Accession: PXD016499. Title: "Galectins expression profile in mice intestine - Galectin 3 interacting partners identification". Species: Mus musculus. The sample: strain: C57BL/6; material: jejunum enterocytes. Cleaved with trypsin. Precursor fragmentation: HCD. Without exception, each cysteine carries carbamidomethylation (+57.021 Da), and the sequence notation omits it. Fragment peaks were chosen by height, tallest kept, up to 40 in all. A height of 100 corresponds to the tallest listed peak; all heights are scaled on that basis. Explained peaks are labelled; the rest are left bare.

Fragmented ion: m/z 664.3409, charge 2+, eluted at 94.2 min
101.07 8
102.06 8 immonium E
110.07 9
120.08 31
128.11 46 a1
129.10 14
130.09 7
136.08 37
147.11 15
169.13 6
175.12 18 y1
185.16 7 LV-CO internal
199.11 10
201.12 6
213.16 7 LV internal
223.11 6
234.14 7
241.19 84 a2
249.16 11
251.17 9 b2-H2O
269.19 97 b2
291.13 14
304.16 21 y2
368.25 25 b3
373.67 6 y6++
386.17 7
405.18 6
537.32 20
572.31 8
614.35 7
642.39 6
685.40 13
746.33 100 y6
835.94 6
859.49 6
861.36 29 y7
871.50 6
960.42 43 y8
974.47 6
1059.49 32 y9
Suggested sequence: (ac)-LLVVDPETDER
Match confidence: 75%
Not ruled out: anything else, probability 25%
Precursor neutral mass: 1326.667 Da